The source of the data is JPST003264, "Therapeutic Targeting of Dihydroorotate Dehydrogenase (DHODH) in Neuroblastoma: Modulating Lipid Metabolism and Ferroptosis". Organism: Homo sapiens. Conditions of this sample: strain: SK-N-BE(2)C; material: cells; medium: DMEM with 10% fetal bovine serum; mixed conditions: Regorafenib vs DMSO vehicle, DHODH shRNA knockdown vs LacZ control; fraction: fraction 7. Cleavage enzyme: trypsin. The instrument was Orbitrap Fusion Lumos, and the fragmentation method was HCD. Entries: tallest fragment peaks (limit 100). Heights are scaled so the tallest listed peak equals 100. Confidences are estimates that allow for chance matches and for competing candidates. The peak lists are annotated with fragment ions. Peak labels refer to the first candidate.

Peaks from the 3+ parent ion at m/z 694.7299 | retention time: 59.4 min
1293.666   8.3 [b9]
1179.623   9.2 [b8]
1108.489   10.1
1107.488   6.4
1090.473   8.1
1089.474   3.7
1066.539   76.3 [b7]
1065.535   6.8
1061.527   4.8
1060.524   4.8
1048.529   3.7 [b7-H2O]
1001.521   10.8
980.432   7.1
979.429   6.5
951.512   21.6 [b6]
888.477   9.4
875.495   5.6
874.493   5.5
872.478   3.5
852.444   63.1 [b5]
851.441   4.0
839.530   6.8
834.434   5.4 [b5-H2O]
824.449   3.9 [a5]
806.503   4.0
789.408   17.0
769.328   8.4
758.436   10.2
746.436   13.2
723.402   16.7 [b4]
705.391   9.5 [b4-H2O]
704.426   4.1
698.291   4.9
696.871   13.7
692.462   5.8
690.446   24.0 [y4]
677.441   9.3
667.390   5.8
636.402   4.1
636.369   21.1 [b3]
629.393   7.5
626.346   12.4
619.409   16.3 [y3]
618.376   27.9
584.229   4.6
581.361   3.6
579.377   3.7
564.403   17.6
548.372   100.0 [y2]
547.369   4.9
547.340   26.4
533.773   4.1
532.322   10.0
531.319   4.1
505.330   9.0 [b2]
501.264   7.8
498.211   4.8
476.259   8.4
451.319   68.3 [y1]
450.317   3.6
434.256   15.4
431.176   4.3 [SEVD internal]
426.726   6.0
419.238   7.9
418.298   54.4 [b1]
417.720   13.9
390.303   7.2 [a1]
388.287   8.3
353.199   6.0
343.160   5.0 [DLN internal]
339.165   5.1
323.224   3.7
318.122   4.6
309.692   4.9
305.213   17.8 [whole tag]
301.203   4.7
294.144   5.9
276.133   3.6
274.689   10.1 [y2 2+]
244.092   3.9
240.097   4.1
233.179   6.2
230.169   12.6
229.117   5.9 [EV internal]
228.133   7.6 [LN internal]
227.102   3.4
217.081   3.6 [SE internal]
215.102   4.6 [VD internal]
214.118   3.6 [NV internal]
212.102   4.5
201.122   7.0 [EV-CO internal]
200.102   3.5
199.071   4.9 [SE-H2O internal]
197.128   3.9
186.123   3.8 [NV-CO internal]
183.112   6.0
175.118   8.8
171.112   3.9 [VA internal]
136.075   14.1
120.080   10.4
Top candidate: (tmtpro)-ISMSEVDLNVAAPK(tmtpro)
Confidence: 99%
Could also be: nothing close
Chemical formula: C79[13C]14H158N18[15N]4O28S
Calculated mass: 2081.1688 Da
Precursor error: -0.4 ppm
Share of listed intensity explained: 53%
Organism: Homo sapiens